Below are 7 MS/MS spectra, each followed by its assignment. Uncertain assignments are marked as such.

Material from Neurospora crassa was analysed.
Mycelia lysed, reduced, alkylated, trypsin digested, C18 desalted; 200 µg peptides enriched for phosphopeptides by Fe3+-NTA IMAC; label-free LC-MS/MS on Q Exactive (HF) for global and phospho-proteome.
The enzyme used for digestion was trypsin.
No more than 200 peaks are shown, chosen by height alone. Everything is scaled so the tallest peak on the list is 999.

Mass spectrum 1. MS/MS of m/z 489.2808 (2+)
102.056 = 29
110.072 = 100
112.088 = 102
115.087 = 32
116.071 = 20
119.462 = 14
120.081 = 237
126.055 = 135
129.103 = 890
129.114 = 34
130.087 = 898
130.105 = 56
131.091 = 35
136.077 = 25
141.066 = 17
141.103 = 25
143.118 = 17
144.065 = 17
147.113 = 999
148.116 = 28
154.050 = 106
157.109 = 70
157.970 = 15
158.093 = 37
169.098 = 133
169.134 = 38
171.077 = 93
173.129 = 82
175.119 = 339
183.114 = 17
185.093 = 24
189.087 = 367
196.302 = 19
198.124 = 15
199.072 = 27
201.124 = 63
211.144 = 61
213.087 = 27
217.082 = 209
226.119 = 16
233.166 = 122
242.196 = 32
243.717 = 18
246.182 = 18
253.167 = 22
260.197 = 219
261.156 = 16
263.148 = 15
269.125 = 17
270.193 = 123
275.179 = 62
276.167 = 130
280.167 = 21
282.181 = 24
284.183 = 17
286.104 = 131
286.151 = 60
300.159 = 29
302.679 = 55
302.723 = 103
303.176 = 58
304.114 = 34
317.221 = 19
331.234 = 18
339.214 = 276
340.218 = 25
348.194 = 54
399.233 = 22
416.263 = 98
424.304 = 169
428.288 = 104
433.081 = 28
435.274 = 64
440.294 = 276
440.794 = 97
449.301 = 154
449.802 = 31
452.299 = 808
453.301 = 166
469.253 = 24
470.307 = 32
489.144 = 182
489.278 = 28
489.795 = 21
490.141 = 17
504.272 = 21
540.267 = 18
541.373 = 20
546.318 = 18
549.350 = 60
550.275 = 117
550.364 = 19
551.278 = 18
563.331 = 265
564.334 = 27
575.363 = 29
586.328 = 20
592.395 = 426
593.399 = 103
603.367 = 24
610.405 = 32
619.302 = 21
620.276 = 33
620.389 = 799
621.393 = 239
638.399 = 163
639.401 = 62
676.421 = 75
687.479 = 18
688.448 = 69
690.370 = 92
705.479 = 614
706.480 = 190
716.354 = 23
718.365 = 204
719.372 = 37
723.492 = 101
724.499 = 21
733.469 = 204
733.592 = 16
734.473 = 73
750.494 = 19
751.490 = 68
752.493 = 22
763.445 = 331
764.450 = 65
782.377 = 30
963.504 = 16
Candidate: RLS[+79.9663]LPAIK
P(correct): 0.99
Protein: NSDC (NCU02666, Q7SH63)
Annotation: 112.088 (immonium R-NH3); 129.103 (y1-H2O); 129.114 (a1); 130.087 (y1-NH3); 130.105 (y1-H2O M+1); 131.091 (y1-NH3 M+1); 141.103 (PA-CO internal); 147.113 (y1); 148.116 (y1 M+1); 169.098 (PA internal); 211.144 (LP internal); 242.196 (a2); 253.167 (b2-NH3); 260.197 (y2); 270.193 (b2); 275.179 (b5-H3PO4 2+); 282.181 (LPA internal); 331.234 (y3); 339.214 (b3-H3PO4); 340.218 (b3-H3PO4 M+1); 428.288 (y4); 440.294 (precursor-H3PO4 2+); 440.794 (precursor-H3PO4 2+ M+1); 452.299 (b4-H3PO4); 453.301 (b4-H3PO4 M+1); 489.278 (precursor 2+); 541.373 (y5); 549.350 (b5-H3PO4); 550.275 (b4); 551.278 (b4 M+1); 620.389 (b6-H3PO4); 621.393 (b6-H3PO4 M+1); 690.370 (a6); 718.365 (b6); 719.372 (b6 M+1); 733.469 (b7-H3PO4); 734.473 (b7-H3PO4 M+1)

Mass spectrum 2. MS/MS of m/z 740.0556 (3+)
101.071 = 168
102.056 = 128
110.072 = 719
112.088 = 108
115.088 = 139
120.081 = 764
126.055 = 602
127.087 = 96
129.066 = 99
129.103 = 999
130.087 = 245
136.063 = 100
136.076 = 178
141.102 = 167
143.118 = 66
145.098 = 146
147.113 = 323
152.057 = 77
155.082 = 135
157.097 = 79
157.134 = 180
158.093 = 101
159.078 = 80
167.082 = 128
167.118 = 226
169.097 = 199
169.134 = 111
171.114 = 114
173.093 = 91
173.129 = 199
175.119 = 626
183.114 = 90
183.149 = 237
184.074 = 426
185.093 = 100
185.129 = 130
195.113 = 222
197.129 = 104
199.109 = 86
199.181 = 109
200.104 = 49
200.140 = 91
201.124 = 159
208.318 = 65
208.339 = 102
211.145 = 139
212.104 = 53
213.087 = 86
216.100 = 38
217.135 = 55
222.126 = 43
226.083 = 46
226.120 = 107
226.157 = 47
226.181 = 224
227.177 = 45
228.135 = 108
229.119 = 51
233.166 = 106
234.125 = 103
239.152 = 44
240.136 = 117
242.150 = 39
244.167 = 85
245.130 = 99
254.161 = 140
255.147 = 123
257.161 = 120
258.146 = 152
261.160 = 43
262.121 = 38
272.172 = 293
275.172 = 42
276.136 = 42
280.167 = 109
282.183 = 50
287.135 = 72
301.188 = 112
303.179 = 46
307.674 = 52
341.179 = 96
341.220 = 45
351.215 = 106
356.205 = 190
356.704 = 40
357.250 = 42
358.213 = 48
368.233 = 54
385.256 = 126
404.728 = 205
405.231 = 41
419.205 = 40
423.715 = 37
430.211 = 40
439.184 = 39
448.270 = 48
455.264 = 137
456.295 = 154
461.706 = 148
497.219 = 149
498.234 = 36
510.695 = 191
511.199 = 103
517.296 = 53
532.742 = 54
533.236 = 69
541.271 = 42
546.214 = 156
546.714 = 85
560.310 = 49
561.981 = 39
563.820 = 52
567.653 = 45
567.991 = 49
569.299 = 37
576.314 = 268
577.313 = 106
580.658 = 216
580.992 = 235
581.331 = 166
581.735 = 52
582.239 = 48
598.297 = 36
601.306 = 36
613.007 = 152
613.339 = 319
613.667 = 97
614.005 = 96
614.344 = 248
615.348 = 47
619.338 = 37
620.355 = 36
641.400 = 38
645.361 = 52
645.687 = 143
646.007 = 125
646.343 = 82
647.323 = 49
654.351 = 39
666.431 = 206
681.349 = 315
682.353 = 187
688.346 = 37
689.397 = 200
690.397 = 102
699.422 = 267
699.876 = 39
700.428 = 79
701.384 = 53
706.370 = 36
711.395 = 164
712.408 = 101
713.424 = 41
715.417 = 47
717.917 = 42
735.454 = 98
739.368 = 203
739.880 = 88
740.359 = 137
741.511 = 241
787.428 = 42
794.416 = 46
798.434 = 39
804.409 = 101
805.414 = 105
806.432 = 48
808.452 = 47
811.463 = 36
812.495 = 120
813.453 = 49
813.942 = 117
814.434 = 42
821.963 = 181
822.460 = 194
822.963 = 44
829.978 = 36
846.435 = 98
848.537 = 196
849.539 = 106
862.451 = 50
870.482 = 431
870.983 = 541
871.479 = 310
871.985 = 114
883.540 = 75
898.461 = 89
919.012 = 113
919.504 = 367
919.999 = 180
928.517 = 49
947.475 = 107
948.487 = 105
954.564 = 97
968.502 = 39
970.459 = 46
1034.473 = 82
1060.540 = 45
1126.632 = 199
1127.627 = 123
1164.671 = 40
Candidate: FPLPSLGADSSSLIS[+79.9663]PLALPR
P(correct): 0.95
Protein: Uncharacterized protein (NCU01944, Q7SDZ2)
Annotation: 112.088 (immonium R-NH3); 120.081 (immonium F); 158.093 (y1-NH3); 175.119 (y1); 217.135 (a2); 245.130 (b2); 254.161 (y2-H2O); 255.147 (y2-NH3); 272.172 (y2); 358.213 (b3); 368.233 (y3-NH3); 385.256 (y3); 455.264 (b4); 456.295 (y4); 666.431 (y6); 712.408 (b7); 735.454 (y7-H3PO4); 848.537 (y8-H3PO4); 849.539 (y8-H3PO4 M+1); 898.461 (b9); 928.517 (y8-H2O)

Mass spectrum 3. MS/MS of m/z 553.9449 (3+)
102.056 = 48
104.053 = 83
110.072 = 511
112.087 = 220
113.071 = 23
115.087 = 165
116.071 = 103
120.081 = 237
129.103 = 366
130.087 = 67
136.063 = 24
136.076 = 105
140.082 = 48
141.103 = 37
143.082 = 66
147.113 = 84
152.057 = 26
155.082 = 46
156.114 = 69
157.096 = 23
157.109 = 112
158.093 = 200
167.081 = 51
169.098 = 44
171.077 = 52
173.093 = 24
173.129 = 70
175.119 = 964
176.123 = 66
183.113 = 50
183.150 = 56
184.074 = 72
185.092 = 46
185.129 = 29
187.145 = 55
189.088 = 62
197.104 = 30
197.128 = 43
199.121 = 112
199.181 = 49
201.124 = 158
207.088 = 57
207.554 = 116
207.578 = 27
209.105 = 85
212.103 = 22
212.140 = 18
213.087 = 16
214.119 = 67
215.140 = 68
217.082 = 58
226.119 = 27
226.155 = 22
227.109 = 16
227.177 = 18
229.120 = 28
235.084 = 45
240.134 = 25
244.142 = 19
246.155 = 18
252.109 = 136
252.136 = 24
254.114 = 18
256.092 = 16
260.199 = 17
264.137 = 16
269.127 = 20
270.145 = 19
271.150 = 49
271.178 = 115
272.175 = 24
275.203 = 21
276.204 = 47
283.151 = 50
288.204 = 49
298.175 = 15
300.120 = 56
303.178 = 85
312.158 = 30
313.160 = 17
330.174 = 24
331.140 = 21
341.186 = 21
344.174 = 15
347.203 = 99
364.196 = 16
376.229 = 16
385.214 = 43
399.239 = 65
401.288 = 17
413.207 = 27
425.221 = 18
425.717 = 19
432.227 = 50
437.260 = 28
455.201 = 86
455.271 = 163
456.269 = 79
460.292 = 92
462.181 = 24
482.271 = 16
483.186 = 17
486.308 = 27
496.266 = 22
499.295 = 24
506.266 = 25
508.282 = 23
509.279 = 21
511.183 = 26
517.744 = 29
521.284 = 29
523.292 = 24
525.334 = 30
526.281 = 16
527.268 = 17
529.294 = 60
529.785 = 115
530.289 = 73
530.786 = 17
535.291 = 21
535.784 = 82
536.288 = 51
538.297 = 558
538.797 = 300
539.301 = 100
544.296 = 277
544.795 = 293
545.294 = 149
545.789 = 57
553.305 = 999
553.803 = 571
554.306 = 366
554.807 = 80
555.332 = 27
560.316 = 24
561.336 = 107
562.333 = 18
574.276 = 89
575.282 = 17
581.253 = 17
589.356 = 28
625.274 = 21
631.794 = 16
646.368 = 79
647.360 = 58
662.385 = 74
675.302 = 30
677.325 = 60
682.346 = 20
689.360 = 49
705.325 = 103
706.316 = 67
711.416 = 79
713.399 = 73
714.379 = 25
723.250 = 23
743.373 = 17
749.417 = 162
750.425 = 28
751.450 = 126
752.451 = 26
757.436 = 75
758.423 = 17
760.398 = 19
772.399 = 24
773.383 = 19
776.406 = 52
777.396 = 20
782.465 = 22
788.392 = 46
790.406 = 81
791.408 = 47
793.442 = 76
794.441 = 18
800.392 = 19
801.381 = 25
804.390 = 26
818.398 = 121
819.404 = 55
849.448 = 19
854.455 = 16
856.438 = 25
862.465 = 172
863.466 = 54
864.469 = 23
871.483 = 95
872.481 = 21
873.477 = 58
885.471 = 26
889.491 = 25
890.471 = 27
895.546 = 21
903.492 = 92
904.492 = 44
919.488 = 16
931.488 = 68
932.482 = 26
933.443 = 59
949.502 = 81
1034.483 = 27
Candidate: TTDILSS[+79.9663]ISTTLTAR
P(correct): 0.50
Could also be: TTDILS[+79.9663]SISTTLTAR, 0.45; TT[+79.9663]DILSSISTTLTAR, 0.05
Protein: Kelch domain-containing protein (NCU10360, A7UWF1)
Annotation for the first candidate: 112.087 (immonium R-NH3); 157.109 (y1-H2O); 158.093 (y1-NH3); 175.119 (y1); 176.123 (y1 M+1); 185.092 (b2-H2O); 246.155 (y2); 300.120 (b3-H2O); 330.174 (y3-NH3); 347.203 (y3); 413.207 (b4-H2O); 460.292 (y4); 521.284 (precursor-H3PO4 3+); 526.281 (b5-H2O); 544.296 (b5); 561.336 (y5); 662.385 (y6); 749.417 (y7); 750.425 (y7 M+1)

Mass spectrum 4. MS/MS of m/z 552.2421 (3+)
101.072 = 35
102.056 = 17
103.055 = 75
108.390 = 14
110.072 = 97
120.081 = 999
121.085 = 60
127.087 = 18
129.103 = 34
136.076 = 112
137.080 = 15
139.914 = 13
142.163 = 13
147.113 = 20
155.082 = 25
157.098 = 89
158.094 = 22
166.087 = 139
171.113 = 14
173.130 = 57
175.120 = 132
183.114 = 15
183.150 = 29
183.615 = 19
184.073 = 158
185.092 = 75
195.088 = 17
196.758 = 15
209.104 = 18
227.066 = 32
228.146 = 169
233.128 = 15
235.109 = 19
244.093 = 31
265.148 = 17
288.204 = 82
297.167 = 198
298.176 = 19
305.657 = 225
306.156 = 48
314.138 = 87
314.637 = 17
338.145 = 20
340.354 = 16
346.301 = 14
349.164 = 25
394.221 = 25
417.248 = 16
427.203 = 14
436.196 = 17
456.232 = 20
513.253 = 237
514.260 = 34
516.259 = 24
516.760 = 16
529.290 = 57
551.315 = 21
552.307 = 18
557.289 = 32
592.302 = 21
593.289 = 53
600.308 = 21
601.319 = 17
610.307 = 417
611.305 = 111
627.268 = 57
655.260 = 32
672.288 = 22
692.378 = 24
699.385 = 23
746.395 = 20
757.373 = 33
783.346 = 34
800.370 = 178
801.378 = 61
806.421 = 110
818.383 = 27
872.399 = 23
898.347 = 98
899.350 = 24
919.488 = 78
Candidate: RAS[+79.9663]PYQDFPGGHSR
P(correct): 0.99
Protein: Chitin synthase A (NCU04350, Q7RX26)
Annotation: 101.072 (immonium Q); 110.072 (immonium H); 120.081 (immonium F); 121.085 (immonium F M+1); 127.087 (PG-CO internal); 136.076 (immonium Y); 137.080 (immonium Y M+1); 155.082 (PG internal); 158.094 (y1-NH3); 175.120 (y1); 195.088 (GH internal); 228.146 (b2); 244.093 (QD internal); 297.167 (b3-H3PO4); 305.657 (y6 2+); 306.156 (y6 2+ M+1); 349.164 (PGGH internal); 394.221 (b4-H3PO4); 436.196 (PGGHS internal); 456.232 (y4); 513.253 (y5); 514.260 (y5 M+1); 557.289 (b5-H3PO4); 592.302 (y6-H2O); 610.307 (y6); 611.305 (y6 M+1); 627.268 (a5); 655.260 (b5); 757.373 (y7); 800.370 (b7-H3PO4); 801.378 (b7-H3PO4 M+1); 872.399 (y8); 898.347 (b7); 899.350 (b7 M+1)

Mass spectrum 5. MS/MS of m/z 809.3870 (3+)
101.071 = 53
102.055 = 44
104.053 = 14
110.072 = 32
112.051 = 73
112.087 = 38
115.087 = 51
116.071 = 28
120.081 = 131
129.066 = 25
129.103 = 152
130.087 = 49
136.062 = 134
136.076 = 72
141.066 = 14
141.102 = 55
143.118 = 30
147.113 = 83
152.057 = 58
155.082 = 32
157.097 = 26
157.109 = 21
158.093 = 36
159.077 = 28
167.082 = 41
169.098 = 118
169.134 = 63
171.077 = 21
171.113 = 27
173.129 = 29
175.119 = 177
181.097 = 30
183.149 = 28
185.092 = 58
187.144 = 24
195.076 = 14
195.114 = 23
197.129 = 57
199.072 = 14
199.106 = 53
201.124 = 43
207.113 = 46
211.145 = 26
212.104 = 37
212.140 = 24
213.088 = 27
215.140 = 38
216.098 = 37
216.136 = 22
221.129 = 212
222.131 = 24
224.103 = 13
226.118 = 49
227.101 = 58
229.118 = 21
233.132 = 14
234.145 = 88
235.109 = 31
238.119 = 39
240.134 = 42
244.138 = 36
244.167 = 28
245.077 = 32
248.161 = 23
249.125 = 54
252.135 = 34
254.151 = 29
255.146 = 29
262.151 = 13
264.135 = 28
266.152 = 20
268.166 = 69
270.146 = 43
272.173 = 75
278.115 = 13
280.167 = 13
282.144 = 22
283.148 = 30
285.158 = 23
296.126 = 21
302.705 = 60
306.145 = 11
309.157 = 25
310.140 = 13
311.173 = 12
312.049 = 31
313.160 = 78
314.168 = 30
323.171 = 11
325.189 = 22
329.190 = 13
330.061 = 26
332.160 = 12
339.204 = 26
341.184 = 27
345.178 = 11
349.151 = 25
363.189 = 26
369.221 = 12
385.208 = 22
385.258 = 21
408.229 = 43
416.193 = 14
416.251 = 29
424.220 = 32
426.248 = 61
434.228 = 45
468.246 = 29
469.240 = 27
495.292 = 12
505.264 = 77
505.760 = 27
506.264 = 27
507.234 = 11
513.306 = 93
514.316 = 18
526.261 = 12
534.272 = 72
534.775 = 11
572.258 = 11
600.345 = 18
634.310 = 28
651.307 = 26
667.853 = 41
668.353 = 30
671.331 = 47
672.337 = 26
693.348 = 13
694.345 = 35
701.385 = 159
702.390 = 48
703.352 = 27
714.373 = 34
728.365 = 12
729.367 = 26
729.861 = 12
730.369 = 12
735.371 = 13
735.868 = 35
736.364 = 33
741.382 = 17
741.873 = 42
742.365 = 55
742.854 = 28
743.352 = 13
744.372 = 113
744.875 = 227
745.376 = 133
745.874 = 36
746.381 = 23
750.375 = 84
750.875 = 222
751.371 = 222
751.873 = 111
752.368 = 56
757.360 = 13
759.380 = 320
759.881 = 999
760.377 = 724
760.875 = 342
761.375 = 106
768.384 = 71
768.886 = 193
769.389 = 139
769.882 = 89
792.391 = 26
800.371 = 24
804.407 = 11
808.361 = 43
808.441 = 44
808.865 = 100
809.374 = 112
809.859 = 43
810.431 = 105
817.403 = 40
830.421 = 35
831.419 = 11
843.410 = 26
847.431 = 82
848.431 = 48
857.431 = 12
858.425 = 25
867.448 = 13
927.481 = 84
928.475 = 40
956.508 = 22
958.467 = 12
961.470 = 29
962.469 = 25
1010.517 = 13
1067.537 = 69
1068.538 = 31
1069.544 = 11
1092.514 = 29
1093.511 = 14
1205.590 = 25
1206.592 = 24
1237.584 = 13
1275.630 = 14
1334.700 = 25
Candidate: TFGGASSLATTPAVGT[+79.9663]PEPVAAESK
P(correct): 0.99
Protein: RanBD1 domain-containing protein (NCU06644, Q1K6W4)
Annotation: 102.055 (immonium E); 120.081 (immonium F); 129.103 (y1-H2O); 130.087 (y1-NH3); 147.113 (y1); 216.098 (GAS internal); 216.136 (y2-H2O); 221.129 (a2); 222.131 (a2 M+1); 234.145 (y2); 249.125 (b2); 252.135 (TPA-H2O internal); 268.166 (PAV internal); 270.146 (TPA internal); 306.145 (b3); 325.189 (PAVG internal); 339.204 (PVAA internal); 345.178 (y3-H2O); 363.189 (y3); 416.193 (b5-H2O); 434.228 (y4); 468.246 (PVAAE internal); 505.264 (y5); 506.264 (y5 M+1); 534.272 (y11-H3PO4 2+); 534.775 (y11-H3PO4 2+ M+1); 667.853 (y14-H3PO4 2+); 668.353 (y14-H3PO4 2+ M+1); 701.385 (y7); 702.390 (y7 M+1); 792.391 (b9); 830.421 (y8); 831.419 (y8 M+1); 927.481 (y9); 1010.517 (y10-H3PO4); 1067.537 (y11-H3PO4); 1068.538 (y11-H3PO4 M+1); 1069.544 (y11-H3PO4 M+2); 1334.700 (y14-H3PO4)

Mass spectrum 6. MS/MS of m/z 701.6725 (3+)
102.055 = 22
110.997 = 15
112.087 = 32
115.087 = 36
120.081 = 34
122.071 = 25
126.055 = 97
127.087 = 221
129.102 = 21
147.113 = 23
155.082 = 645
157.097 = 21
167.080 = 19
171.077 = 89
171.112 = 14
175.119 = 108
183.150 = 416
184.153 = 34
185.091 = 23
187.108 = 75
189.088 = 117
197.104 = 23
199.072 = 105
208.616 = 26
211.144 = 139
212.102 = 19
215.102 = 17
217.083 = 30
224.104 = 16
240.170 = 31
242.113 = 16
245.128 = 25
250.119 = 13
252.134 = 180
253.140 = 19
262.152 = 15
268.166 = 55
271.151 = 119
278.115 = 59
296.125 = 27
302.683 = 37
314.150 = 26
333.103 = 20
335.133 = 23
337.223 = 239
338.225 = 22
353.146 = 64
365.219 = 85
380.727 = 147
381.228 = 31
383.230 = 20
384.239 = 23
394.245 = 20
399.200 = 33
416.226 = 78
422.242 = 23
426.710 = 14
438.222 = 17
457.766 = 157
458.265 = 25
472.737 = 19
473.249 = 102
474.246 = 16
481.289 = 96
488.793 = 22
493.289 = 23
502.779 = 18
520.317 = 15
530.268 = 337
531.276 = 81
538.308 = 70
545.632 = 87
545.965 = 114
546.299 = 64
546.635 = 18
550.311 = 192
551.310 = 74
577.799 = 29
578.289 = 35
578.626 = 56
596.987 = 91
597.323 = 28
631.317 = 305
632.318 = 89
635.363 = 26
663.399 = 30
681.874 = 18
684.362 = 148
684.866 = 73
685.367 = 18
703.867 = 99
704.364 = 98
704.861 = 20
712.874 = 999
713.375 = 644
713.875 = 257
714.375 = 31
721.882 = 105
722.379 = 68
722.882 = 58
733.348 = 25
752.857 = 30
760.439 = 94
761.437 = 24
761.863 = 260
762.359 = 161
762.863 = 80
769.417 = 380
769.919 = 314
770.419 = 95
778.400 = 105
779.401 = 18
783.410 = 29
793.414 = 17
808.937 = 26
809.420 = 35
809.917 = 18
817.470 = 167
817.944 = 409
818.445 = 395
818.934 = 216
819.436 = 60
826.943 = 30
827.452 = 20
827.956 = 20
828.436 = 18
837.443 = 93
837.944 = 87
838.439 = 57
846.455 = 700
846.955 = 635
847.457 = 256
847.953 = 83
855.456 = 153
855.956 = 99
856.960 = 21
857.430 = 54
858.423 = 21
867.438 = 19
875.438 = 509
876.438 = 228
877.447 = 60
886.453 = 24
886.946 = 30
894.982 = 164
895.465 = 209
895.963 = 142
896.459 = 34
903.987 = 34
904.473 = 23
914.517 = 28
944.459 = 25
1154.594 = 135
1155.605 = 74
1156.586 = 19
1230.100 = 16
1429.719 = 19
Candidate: ESPGPLGGRPLS[+79.9663]PFTGGPGSR
P(correct): 0.99
Protein: mRNA 3'-end-processing protein rna-14 (rna-14, Q7S1Y0)
Annotation: 102.055 (a1); 112.087 (immonium R-NH3); 120.081 (immonium F); 127.087 (PG-CO internal); 155.082 (PG internal); 157.097 (SP-CO internal); 167.080 (SP-H2O internal); 171.112 (LG internal); 175.119 (y1); 183.150 (PL-CO internal); 184.153 (PL-CO internal M+1); 185.091 (SP internal); 189.088 (a2); 199.072 (b2-H2O); 208.616 (y4 2+); 211.144 (PL internal); 212.102 (GGP internal); 217.083 (b2); 224.104 (SPG-H2O internal); 242.113 (SPG internal); 245.128 (y2-NH3); 252.134 (PGP internal); 253.140 (PGP internal M+1); 262.152 (y2); 268.166 (GPL internal); 271.151 (GGR internal); 296.125 (b3-H2O); 353.146 (b4-H2O); 365.219 (PGPL internal); 384.239 (LGGR internal); 399.200 (y4-NH3); 416.226 (y4); 422.242 (PGPLG internal); 438.222 (y9 2+); 472.737 (y10-H3PO4 2+); 473.249 (y5); 481.289 (PLGGR internal); 530.268 (y6); 531.276 (y6 M+1); 577.799 (y12-H3PO4 2+); 631.317 (y7); 632.318 (y7 M+1); 684.362 (y14-H3PO4 2+); 684.866 (y14-H3PO4 2+ M+1); 685.367 (y14-H3PO4 2+ M+2); 712.874 (y15-H3PO4 2+); 713.375 (y15-H3PO4 2+ M+1); 713.875 (y15-H3PO4 2+ M+2); 714.375 (y15-H3PO4 2+ M+3); 733.348 (y14 2+); 752.857 (y15-H2O 2+); 761.863 (y15 2+); 762.359 (y15 2+ M+1); 762.863 (y15 2+ M+2); 769.417 (y16-H3PO4 2+); 769.919 (y16-H3PO4 2+ M+1); 770.419 (y16-H3PO4 2+ M+2); 817.944 (y17-H3PO4 2+); 818.445 (y17-H3PO4 2+ M+1); 846.455 (y18-H3PO4 2+); 846.955 (y18-H3PO4 2+ M+1); 847.457 (y18-H3PO4 2+ M+2); 847.953 (y18-H3PO4 2+ M+3); 857.430 (y9-H2O); 875.438 (y9); 876.438 (y9 M+1); 877.447 (y9 M+2); 894.982 (y19-H3PO4 2+); 944.459 (y10-H3PO4); 1154.594 (y12-H3PO4); 1155.605 (y12-H3PO4 M+1)

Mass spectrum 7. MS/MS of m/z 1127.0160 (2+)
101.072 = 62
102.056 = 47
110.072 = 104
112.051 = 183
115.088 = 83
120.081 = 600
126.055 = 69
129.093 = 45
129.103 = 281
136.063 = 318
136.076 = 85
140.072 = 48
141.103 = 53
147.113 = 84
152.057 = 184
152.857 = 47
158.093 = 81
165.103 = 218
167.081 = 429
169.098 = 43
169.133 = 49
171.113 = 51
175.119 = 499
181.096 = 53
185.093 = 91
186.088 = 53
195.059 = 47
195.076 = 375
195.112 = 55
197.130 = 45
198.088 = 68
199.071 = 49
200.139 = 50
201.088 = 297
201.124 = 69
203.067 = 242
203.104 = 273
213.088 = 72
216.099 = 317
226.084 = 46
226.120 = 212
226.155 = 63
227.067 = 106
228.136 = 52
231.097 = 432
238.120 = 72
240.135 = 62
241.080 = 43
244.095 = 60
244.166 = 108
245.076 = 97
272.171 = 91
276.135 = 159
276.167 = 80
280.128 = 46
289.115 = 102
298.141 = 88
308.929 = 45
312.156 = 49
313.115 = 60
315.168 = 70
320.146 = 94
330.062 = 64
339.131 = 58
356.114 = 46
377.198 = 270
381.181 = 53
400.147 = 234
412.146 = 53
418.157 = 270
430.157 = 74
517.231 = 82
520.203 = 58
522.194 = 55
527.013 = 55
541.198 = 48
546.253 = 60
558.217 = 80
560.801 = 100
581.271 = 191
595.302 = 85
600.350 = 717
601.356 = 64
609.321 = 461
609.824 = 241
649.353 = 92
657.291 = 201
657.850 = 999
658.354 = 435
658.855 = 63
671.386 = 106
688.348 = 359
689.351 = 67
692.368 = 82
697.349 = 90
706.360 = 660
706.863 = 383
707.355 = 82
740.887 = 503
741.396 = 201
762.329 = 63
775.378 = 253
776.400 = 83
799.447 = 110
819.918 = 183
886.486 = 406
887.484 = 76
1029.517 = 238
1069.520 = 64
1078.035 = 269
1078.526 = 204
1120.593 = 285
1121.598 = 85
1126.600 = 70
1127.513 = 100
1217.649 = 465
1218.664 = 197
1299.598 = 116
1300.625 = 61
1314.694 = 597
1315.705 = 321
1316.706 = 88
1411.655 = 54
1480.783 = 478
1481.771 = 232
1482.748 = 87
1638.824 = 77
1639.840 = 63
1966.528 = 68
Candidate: SDSQVSAPS[+79.9663]PPPHSQAPGGLTR
P(correct): 0.99
Protein: Rho guanyl nucleotide exchange factor (rgf3, V5IQ08)
Annotation: 101.072 (immonium Q); 110.072 (immonium H); 141.103 (AP-CO internal); 158.093 (y1-NH3); 169.098 (AP internal); 171.113 (GL internal); 175.119 (y1); 195.112 (PP internal); 198.088 (SQ-H2O internal); 200.139 (QV-CO internal); 203.067 (b2); 216.099 (SQ internal); 226.120 (APG internal); 228.136 (QV internal); 276.167 (y2); 315.168 (SQV internal); 400.147 (b4-H2O); 418.157 (b4); 517.231 (b5); 560.801 (y11 2+); 600.350 (y6); 601.356 (y6 M+1); 609.321 (y12 2+); 609.824 (y12 2+ M+1); 657.291 (b7-H2O); 657.850 (y13 2+); 658.354 (y13 2+ M+1); 658.855 (y13 2+ M+2); 671.386 (y7); 692.368 (y14-H3PO4 2+); 740.887 (y15-H3PO4 2+); 776.400 (y16-H3PO4 2+); 799.447 (y8); 819.918 (y17-H3PO4 2+); 886.486 (y9); 887.484 (y9 M+1); 1078.035 (precursor-H3PO4 2+); 1120.593 (y11); 1121.598 (y11 M+1); 1217.649 (y12); 1314.694 (y13); 1315.705 (y13 M+1); 1316.706 (y13 M+2); 1480.783 (y15-H3PO4); 1638.824 (y17-H3PO4); 1639.840 (y17-H3PO4 M+1)